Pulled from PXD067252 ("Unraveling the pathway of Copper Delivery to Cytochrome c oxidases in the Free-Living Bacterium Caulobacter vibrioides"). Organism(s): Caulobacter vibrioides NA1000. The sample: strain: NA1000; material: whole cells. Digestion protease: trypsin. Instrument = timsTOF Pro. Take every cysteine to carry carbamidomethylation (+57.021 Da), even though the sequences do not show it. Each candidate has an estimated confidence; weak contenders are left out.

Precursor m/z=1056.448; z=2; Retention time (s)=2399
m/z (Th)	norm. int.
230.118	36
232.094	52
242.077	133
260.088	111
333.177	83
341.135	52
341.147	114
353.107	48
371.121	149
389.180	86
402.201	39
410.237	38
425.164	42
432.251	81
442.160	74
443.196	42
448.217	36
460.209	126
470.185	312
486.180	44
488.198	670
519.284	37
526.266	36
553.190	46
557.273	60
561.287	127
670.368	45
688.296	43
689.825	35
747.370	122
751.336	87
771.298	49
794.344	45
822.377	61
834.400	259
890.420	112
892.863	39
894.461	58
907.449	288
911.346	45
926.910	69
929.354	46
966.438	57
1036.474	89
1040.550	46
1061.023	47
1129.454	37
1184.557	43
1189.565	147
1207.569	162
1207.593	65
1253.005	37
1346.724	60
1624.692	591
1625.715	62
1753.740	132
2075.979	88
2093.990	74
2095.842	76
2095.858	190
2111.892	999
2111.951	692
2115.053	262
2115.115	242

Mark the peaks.
333.177 y3 +DAK, 432.251 y4 +V, 561.287 y5 +E, 747.370 y6 +W, 834.400 y7 +S, 1036.474 y9 +AM, 1624.692 y14, 1753.740 y15 +E, 926.910 y16(2+) +V, 260.088 b3 +DGS, 488.198 b5 +VE, 929.354 b9, 242.077 b3-H2O, 341.147 b4-H2O, 470.185 b5-H2O, 911.346 b9-H2O, 1129.454 b11-H2O, 232.094 a3, 2111.892 precursor, 442.160 int. PDND

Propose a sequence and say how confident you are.
DGSVEPDNDFAMSWEVDAK (confidence 99%)